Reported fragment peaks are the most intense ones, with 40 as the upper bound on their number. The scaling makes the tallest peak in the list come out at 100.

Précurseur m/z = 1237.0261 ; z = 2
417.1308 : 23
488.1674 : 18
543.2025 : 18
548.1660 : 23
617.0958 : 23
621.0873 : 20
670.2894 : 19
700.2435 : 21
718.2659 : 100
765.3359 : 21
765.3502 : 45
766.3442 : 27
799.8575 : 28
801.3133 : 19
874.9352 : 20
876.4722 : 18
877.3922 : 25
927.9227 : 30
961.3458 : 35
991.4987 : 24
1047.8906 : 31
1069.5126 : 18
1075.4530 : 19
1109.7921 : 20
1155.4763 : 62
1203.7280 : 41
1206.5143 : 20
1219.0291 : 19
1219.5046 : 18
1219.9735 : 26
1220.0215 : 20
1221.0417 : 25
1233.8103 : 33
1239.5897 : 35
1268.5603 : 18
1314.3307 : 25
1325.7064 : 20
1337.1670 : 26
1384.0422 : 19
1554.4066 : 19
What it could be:
- MDEGDAVGADIMLTEC[+57.0215]PFC[+57.0215]WR (90%)
Modified residues: carbamidomethylation on C16 and carbamidomethylation on C19
Error: +6.4 ppm
Explained intensity: 29%
Bond coverage: 7 of 20
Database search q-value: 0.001
Neutral mass: 2472.038 Da
Order not shown by the fragments: M1-D5, G8-D10, I11-M12, T14-C16, P17-R21
Annotated peaks: 548.1660: b5; 718.2659: b7; 765.3502: y5; 927.9227: y15^2+; 961.3458: b10; 1155.4763: y8; 1268.5603: y9

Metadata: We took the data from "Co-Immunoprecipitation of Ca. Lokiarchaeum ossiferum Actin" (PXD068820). The sample material stems from Candidatus Lokiarchaeum ossiferum. Experimental condition: material: formaldehyde-crosslinked cell lysate; treatment: anti-Lokiactin antibody pull-down; extract: immunoprecipitation, on-bead digest. Protein cleavage by trypsin. Which instrument? timsTOF HT.